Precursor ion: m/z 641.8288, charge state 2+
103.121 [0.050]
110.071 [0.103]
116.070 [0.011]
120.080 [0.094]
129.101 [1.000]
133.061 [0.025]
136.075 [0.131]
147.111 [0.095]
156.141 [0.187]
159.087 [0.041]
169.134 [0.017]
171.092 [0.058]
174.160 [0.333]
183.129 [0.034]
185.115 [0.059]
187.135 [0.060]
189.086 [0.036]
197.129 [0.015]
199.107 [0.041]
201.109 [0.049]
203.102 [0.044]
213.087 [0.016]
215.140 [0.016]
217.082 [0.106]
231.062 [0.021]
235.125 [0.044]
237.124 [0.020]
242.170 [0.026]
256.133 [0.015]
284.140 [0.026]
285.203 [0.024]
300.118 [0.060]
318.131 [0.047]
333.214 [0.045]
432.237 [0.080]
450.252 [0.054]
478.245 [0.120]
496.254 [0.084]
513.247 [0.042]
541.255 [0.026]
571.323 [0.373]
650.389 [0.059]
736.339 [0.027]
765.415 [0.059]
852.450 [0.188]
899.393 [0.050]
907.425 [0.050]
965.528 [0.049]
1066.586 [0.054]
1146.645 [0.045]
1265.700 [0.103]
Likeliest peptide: TDTLSN[Deamidated]GFISVK, probability 0.99
Modifications: deamidation on N6 | Monoisotopic mass: 1281.6452 Da | Error: -1.7 ppm | Explained intensity: 43% | Cleavages seen: 7 of 11 | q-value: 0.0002 | Observed mass: 1281.643 Da | Order not shown by the fragments: T1-D2, G7-I9, S10-V11
Explained peaks:
103.121 [0.050] "?"
110.071 [0.103] "?"
116.070 [0.011] "?"
120.080 [0.094] "immonium F"
129.101 [1.000] "y1-H2O"
133.061 [0.025] "?"
136.075 [0.131] "?"
147.111 [0.095] "y1"
156.141 [0.187] "?"
159.087 [0.041] "?"
169.134 [0.017] "?"
171.092 [0.058] "?"
174.160 [0.333] "?"
183.129 [0.034] "?"
185.115 [0.059] "?"
187.135 [0.060] "?"
189.086 [0.036] "a2"
197.129 [0.015] "?"
199.107 [0.041] "?"
201.109 [0.049] "?"
203.102 [0.044] "?"
213.087 [0.016] "?"
215.140 [0.016] "?"
217.082 [0.106] "b2"
231.062 [0.021] "?"
235.125 [0.044] "?"
237.124 [0.020] "?"
242.170 [0.026] "?"
256.133 [0.015] "?"
284.140 [0.026] "?"
285.203 [0.024] "?"
300.118 [0.060] "b3-H2O"
318.131 [0.047] "b3"
333.214 [0.045] "y3"
432.237 [0.080] "?"
450.252 [0.054] "?"
478.245 [0.120] "?"
496.254 [0.084] "?"
513.247 [0.042] "?"
541.255 [0.026] "?"
571.323 [0.373] "?"
650.389 [0.059] "y6"
736.339 [0.027] "?"
765.415 [0.059] "y7"
852.450 [0.188] "y8"
899.393 [0.050] "?"
907.425 [0.050] "?"
965.528 [0.049] "y9"
1066.586 [0.054] "y10"
1146.645 [0.045] "?"
1265.700 [0.103] "?"

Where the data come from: Digestion: trypsin.